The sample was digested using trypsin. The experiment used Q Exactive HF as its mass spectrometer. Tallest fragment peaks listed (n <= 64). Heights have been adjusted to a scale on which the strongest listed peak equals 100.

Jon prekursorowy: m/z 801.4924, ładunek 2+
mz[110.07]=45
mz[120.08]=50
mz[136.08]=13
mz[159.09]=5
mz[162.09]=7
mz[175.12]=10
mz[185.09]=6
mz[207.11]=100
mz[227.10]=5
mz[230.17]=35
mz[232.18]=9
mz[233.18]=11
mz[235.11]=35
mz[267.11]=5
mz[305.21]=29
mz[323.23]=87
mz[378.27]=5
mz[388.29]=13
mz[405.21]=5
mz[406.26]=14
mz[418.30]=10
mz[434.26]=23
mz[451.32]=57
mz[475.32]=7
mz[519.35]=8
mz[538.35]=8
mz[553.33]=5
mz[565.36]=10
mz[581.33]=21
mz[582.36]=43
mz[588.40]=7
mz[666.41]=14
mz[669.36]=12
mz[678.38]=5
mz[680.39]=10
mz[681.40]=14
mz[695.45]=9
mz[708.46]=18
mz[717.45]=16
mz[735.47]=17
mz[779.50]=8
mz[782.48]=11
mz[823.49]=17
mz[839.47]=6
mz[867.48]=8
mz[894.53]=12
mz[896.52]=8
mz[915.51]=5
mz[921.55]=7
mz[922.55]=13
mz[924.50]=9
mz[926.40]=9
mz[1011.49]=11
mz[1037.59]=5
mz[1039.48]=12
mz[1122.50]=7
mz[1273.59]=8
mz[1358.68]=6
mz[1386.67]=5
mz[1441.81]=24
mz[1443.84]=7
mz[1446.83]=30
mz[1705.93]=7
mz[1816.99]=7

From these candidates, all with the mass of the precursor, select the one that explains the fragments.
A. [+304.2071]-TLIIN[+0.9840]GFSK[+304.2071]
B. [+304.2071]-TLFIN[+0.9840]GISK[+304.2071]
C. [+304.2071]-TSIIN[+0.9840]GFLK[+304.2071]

(B)
Matched b and y fragment ions: 4 for A, 9 for B and 2 for C.

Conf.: confident
Ions assigned:
  120.08 imm(F)
  305.21 tag ion
  378.27 a1
  406.26 b1
  451.32 y1
  519.35 b2
  538.35 y2
  666.41 b3
  708.46 y4
  779.50 b4
  823.49 y5
  894.53 b5